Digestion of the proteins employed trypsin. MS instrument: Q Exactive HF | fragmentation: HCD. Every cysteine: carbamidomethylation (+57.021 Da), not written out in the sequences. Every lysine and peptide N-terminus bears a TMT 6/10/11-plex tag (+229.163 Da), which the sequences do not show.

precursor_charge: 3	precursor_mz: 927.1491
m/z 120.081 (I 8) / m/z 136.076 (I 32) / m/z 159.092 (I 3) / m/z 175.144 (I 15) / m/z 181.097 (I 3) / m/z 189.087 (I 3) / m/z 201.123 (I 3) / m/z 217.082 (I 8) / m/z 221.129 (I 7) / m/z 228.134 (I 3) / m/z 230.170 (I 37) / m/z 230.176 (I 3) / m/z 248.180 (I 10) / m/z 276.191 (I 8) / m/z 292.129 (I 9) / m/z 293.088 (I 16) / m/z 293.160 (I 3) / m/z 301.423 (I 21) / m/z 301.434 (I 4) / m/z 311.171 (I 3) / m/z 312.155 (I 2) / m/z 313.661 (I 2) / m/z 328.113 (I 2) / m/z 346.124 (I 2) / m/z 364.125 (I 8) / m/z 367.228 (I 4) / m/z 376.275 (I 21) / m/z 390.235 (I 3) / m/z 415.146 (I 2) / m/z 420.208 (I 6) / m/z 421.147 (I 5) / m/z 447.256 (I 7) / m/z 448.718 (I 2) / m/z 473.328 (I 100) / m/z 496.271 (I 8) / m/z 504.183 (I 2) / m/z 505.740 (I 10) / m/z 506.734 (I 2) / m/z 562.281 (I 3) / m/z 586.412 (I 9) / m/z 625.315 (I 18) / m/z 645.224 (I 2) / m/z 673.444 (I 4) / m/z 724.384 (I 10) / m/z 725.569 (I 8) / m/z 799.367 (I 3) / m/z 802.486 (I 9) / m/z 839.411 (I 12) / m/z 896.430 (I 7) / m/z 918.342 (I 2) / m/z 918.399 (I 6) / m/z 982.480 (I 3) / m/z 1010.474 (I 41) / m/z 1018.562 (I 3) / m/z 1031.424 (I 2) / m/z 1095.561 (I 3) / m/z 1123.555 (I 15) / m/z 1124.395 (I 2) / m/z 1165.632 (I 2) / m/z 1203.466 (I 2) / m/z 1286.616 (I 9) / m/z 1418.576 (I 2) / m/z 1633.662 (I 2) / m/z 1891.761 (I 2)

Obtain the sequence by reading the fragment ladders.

The neutral mass calculated from the precursor m/z 927.1491 and charge 3+ is 2778.425 Da.

We read the y series from the C-terminus, starting from water plus a proton (19.018):
y1 376.275: +357.257 = K(+229.16)
y2 473.328: +97.053 = P
y3 586.412: +113.084 = L/I
y4 673.444: +87.032 = S
y5 802.486: +129.042 = E
y7 1018.562: +216.076 = a gap (could be D + T, or E + S, in either order)
y8 1165.632: +147.070 = F
From the final y ion to the full peptide (MH+): 1613.80 = an open gap

Reading from the N-terminal end, the b series starts at a proton (1.007):
b1 367.228: +366.221 = H with the terminal +229.16
b2 496.271: +129.043 = E
b3 625.315: +129.044 = E
b4 724.384: +99.069 = V
b5 839.411: +115.027 = D
b6 896.430: +57.019 = G
b7 1010.474: +114.044 = N
b8 1123.555: +113.081 = L/I
b9 1286.616: +163.061 = Y

The complement of y 1165.632 lies 328.19 from b 1286.616: an open gap

These steps get as far as HEEVDGNLY[328.19 Da]F[216.076 Da]ESLPK, leaving the gaps open. L stands for leucine or isoleucine, which have the same mass.

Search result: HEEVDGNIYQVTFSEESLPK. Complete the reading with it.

The gap of 328.19 is QVT, calculated 328.175.
The gap of 216.076 is SE, calculated 216.075.
Total: 2778.412 Da calculated, 2778.425 Da from the precursor.

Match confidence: 99%
Explained peaks:
F immonium	120.081
Y immonium	136.076
internal SE-CO	189.087
internal VT	201.123
internal SE	217.082
internal NI	228.134
tag ion	230.170
internal YQ	292.129
internal SEE-H2O	328.113
internal SEE	346.124
b1	367.228
y1	376.275
b5^2	420.208
b6^2	448.718
y2	473.328
b2	496.271
b7^2	505.740
b8^2	562.281
y3	586.412
b3	625.315
y4	673.444
b4	724.384
y5	802.486
b5	839.411
b6	896.430
a7	982.480
b7	1010.474
y7	1018.562
a8	1095.561
b8	1123.555
y8	1165.632
b9	1286.616